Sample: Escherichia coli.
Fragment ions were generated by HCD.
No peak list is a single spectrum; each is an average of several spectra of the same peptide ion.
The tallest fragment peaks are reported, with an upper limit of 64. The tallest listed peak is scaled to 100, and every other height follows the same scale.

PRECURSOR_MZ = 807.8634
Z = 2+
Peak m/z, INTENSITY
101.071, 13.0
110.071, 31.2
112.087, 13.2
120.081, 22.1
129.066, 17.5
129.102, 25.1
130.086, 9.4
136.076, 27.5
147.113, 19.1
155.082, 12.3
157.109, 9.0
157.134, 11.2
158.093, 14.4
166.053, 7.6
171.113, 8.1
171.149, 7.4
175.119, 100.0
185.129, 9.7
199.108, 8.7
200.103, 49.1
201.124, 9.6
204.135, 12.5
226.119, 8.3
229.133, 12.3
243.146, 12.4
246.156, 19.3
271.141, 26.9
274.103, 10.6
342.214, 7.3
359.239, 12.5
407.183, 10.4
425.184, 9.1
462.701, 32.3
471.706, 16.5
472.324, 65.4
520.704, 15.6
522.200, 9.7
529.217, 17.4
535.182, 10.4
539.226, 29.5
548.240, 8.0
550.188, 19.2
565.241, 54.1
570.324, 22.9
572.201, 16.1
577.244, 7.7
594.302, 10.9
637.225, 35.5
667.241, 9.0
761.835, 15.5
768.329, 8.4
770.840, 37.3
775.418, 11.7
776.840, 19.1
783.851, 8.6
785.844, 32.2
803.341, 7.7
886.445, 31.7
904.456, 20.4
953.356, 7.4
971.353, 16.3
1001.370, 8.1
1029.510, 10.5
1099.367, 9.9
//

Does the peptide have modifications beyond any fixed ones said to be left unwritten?
Affirmative: a potassium ion in place of a proton on D8.

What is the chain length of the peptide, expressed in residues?
Residues: 16.

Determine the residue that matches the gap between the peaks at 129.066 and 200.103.
Between the peaks lies a gap of 71.037, matching alanine (A), for which the residue mass is 71.037.

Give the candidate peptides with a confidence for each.
1) GAAAVSTDEMGDIIAR, carrying a potassium ion in place of a proton (+37.956 Da) at an undetermined site (0.99)

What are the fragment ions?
{"y1": 175.12, "y2": 246.16, "y3": 359.24, "y4": 472.32, "y7": 775.42, "y8": 904.46, "b2": 129.07, "b3": 200.10, "b4": 271.14, "b10": 971.35, "y1-H2O": 157.11, "y1-NH3": 158.09, "y3-NH3": 342.21, "y5-NH3": 570.32, "y8-H2O": 886.45, "y15-NH3++": 770.84, "a2": 101.07, "a4": 243.15, "IA-CO internal": 157.13, "AV internal": 171.11, "IA internal": 185.13, "immonium R-NH3": 112.09}

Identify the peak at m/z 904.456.
m/z 904.456 is due to y8, that is, the last 8 residues (EMGDIIAR), charge 1+.

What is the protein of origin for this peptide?
3-isopropylmalate dehydrogenase (leuB, P30125), residues 342 to 357.

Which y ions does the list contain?
y1, y2, y3, y4, y7 and y8.